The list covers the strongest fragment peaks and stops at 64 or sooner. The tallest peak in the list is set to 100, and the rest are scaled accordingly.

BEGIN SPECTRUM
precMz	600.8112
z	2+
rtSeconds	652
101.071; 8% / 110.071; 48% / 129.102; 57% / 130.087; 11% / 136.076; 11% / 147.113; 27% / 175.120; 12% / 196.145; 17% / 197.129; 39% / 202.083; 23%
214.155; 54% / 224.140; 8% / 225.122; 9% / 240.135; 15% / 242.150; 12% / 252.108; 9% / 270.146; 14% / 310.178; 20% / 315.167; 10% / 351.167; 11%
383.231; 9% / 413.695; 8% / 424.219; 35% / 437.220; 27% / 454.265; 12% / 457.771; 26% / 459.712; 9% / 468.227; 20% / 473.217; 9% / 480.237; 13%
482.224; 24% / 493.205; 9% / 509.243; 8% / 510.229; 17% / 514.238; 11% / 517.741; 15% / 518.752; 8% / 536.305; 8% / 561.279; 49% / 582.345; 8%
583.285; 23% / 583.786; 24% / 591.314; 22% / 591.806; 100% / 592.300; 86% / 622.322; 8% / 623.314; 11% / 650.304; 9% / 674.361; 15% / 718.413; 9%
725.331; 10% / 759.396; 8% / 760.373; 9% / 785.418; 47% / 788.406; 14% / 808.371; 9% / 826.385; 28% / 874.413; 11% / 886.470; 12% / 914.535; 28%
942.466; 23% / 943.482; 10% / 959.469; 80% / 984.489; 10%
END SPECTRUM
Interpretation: QIGNNIHNYK
Probability correct: 0.99
Modifications: none; Matched intensity: 57%; Cleavages seen: 7 of 9; Source protein: L-glutamate gamma-semialdehyde dehydrogenase (Celly_0635, F0RB68); Precursor neutral mass: 1199.608 Da; Stretches of unproven order: Q1-I2, G3-N4
Assigned peaks:
ion	m/z
y1 +K	147.113
y2 +Y	310.178
y3 +N	424.219
y4 +H	561.279
y5 +I	674.361
y6 +N	788.406
y8 +GN	959.469
y8++	480.237
b2 +QI	242.150
y1-H2O	129.102
y1-NH3	130.087
b2-H2O	224.140
b2-NH3	225.122
b5-H2O	509.243
b5-NH3	510.229
b6-NH3	623.314
b7-H2O	759.396
b7-NH3	760.373
b8-NH3	874.413
b8-H2O++	437.220
b9-H2O++	518.752
a1	101.071
a2	214.155
p-H2O++	591.806
p-NH3++	592.300
HN internal	252.108
imm(H)	110.071
imm(Y)	136.076

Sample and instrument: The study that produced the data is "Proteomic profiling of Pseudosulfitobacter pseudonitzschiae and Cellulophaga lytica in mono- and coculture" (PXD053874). Organisms in this study: Cellulophaga lytica and Pseudosulfitobacter pseudonitzschiae. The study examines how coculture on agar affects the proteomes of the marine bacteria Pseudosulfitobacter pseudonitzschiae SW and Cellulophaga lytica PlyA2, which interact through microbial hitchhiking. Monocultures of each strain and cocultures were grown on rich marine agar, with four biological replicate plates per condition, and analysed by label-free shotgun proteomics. Conditions of this sample: material: cells from agar colonies; medium: RMAR agar (1.2% agar). The peptides come from proteins digested with trypsin. Peptides were fragmented with HCD and the spectra were recorded on Orbitrap Exploris 480.